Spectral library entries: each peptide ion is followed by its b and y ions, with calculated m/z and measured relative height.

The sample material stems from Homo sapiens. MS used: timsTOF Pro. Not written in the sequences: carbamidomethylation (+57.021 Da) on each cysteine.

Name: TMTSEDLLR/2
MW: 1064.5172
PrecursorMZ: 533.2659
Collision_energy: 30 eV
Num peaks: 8
288.203 22 y2
401.287 25 y3
421.175 14 b4
516.314 30 y4
645.357 18 y5
732.389 37 y6
833.436 100 y7
964.477 45 y8

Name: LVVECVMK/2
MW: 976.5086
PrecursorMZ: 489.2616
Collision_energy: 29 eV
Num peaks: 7
278.153 42 y2
377.222 46 y3
537.252 41 y4
601.301 51 b5
666.295 36 y5
765.363 100 y6
864.432 34 y7

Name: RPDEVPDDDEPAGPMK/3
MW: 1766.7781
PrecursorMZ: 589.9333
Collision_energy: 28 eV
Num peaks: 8
498.231 63 b4
503.265 97 y5
586.250 99 y11 2+
597.299 96 b5
600.317 97 y6
729.360 50 y7
844.387 50 y8
1039.433 100 b9

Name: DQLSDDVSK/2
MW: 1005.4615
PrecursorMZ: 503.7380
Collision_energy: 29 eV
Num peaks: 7
234.145 54 y2
244.093 14 b2
333.213 33 y3
448.240 67 y4
563.267 27 y5
650.299 100 y6
763.383 96 y7

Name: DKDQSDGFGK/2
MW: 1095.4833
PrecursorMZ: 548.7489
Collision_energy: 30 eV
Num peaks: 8
351.203 70 y3
359.156 36 b3
408.224 40 y4
610.283 56 y6
738.342 25 y7
853.369 100 y8
893.364 18 b8
981.464 22 y9

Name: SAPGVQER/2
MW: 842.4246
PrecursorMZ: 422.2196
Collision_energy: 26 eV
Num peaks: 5
304.162 10 y2
432.220 13 y3
531.289 14 y4
588.310 100 y5
685.363 68 y6